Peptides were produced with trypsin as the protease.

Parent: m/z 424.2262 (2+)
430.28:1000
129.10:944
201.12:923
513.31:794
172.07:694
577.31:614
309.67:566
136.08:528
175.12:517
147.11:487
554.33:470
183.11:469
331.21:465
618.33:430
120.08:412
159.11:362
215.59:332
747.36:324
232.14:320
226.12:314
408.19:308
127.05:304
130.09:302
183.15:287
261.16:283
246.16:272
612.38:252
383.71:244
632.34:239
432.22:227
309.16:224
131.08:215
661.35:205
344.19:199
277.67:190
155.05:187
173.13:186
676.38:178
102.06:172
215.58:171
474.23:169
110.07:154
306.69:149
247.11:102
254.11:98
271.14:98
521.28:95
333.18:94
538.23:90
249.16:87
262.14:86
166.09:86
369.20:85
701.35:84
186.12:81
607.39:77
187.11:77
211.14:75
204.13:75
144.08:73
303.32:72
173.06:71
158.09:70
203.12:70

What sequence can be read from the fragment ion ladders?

Precursor at m/z 424.2262 and 2+, hence neutral mass 846.438 Da.

Starting from water plus a proton (19.018), the y series reads from the C-terminus:
y1 175.12: +156.10 = R
y2 232.14: +57.02 = G
y3 331.21: +99.07 = V
y4 430.28: +99.07 = V
y5 577.31: +147.03 = M(+15.99)
y6 676.38: +99.07 = V
From: last y ion; to: whole peptide (MH+); difference: 171.07 = possibly G + N (order not shown)

b series read N-terminus first; origin at a proton (1.007):
b2 172.07: +171.06 = possibly G + N (order not shown)
b3 271.14: +99.07 = V

Combined: [gap 171.06]VM[+15.9949]VVGR. These steps give only the mass of each gap.

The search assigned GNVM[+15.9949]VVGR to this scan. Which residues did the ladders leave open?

The gap of 171.06 is GN, calculated 171.064.
The peptide's calculated mass is 846.438 Da.

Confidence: 99%
Annotation:
mz,ion
144.08,a2
155.05,b2-NH3
158.09,y1-NH3
172.07,b2
175.12,y1
232.14,y2
254.11,b3-NH3
271.14,b3
331.21,y3
430.28,y4
513.31,y5-CH4SO
577.31,y5
612.38,y6-CH4SO
676.38,y6